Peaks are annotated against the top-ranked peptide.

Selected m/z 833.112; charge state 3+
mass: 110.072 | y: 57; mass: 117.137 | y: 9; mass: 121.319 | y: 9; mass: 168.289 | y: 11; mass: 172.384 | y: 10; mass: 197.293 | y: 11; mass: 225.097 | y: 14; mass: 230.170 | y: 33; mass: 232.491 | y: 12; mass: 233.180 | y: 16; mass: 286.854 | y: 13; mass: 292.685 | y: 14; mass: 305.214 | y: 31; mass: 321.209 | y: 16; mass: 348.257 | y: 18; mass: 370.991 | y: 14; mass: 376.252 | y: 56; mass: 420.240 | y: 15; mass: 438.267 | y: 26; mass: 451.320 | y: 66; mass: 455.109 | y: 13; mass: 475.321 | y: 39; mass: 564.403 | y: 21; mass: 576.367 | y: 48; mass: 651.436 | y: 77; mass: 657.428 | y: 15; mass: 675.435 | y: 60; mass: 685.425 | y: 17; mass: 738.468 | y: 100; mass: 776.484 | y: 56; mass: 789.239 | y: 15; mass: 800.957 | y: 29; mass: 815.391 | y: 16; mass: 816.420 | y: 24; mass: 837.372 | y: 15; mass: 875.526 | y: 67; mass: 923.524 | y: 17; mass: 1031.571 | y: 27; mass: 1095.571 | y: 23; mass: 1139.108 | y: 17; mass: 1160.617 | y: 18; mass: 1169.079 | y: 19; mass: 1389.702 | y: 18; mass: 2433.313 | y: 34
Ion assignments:
451.320 → y1 +K[+304.2071]
564.403 → y2 +L
651.436 → y3 +S
738.468 → y4 +S
875.526 → y5 +H
438.267 → y5²⁺
376.252 → b1 +[+304.2071]-A
475.321 → b2 +V
576.367 → b3 +T
675.435 → b4 +V
776.484 → b5 +T
923.524 → b6 +M[+15.9949]
1095.571 → b8 +GD
657.428 → b4-H2O
1031.571 → b8-CH4SO
1160.617 → b9-CH4SO
348.257 → a1
225.097 → int(HS)
110.072 → immonium H
305.214 → cleaved tag
Peptide matches:
* [+304.2071]-AVTVTM[+15.9949]GDEQGNVHSSLK[+304.2071], probability 0.99
Calculated monoisotopic mass: 2496.3139 Da
Intensity explained: 68%
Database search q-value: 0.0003
From protein: Ryanodine receptor 1 (Ryr1, E9PZQ0)
Protein positions: 1472-1489
Species: Mus musculus
Order not fixed by the main ion series: G7-D8, E9-V13

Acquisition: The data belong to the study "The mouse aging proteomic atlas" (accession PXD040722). Derived from Mus musculus. The sample: strain: C57BL/6J; genotype: wild type; mixed in run: ages 6, 15, 24 and 30 months. Proteins were proteolysed with trypsin. Instrument | Orbitrap Fusion Lumos.